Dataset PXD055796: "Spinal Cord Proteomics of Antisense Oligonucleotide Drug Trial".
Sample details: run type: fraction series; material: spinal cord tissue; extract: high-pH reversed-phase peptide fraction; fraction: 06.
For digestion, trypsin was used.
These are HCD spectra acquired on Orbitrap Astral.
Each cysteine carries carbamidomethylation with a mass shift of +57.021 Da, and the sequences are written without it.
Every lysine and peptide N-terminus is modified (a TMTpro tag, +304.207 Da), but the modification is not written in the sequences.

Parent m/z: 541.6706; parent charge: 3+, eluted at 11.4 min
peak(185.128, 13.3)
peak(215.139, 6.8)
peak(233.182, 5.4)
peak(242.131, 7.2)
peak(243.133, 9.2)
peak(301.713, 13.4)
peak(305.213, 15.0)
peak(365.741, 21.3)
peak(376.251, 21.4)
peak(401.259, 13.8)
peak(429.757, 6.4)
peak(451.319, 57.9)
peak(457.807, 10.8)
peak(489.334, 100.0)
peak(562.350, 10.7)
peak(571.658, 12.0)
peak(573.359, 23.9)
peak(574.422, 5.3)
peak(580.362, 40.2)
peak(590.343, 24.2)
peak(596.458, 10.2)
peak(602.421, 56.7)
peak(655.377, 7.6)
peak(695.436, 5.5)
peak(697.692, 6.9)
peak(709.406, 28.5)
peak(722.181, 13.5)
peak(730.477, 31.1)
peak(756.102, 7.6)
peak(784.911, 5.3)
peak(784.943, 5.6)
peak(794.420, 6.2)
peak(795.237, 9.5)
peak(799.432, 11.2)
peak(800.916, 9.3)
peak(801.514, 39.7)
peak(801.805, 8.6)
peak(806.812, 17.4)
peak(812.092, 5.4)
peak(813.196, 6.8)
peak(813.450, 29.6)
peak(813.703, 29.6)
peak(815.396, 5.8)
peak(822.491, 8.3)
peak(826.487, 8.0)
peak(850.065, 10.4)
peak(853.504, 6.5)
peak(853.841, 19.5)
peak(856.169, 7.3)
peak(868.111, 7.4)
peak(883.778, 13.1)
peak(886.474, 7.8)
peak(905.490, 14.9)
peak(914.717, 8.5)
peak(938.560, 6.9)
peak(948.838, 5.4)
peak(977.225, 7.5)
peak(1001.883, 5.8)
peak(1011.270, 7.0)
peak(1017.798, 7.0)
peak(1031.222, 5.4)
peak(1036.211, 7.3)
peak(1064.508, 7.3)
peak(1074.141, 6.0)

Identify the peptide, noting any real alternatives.
ALLQALEEK
Posterior probability: 0.99
Could also be: none

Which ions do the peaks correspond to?
internal AL 185.13, internal LE-CO 215.14, internal LE 243.13, tag ion 305.21, b1 376.25, y1 451.32, b2 489.33, y2-H2O 562.35, a3 574.42, y2 580.36, b3 602.42, y3 709.41, b4 730.48, b5 801.51, y4 822.49